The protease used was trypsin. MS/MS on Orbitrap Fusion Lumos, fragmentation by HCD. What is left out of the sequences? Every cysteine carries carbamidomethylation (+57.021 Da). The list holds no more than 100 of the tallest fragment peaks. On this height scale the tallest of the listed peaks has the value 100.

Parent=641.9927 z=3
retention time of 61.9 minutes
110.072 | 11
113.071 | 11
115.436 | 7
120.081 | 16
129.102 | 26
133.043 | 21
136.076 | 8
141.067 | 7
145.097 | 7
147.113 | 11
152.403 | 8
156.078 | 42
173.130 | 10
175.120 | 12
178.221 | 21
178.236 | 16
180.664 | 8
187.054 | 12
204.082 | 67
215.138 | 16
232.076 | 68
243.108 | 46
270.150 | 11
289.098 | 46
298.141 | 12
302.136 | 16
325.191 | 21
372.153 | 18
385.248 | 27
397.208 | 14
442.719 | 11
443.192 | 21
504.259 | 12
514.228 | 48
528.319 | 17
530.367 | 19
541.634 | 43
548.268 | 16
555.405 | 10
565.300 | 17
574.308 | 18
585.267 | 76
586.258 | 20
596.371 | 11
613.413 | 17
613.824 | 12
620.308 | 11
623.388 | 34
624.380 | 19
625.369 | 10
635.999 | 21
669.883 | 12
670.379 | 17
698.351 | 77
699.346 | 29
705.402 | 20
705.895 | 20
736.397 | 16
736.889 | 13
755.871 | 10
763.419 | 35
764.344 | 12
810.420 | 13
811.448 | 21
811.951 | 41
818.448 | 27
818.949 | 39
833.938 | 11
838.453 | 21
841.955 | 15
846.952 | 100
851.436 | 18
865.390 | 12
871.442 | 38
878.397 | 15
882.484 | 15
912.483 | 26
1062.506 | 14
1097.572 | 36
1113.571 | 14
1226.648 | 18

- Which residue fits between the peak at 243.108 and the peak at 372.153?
  A difference of 129.045 is observed; it matches glutamate (E), residue mass 129.043.

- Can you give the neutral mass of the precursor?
  Using (m/z − 1.00728) × 3, the mass is 1922.956 Da.

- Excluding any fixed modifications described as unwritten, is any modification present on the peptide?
  Nope.

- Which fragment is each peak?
  156.078 y1 +H; 243.108 y2 +S; 372.153 y3 +E; 443.192 y4 +A; 514.228 y5 +A; 585.267 y6 +A; 698.351 y7 +L; 811.448 y8 +L; 912.483 y9 +T; 1097.572 y11 +GQ; 669.883 y13^2 +LK; 705.402 y14^2 +A; 818.448 y16^2 +PE; 846.952 y17^2 +G; 882.484 y18^2 +A; 232.076 b2 +CA; 289.098 b3 +G; 442.719 b9^2; 1226.648 b12 +QTL; 613.824 b12^2; 838.453 y17-17^2; 548.268 b11-18^2; 133.043 a1; 204.082 a2; 635.999 precursor-18^3; 215.138 TL internal; 298.141 PEA internal; 110.072 H immonium; 670.379 y13^2+i; 818.949 y16^2+i

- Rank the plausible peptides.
  CAGPEALKGQTLLAAAESH, probability 99%

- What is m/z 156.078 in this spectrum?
  The signal at m/z 156.078 is annotated y1: the last residue (H), charge 1+.

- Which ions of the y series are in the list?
  y1, y2, y3, y4, y5, y6, y7, y8, y9, y11, y13, y14, y16, y17 and y18.

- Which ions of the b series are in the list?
  b2, b3, b9 and b12.

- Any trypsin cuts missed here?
  Total missed: 1 (after K8).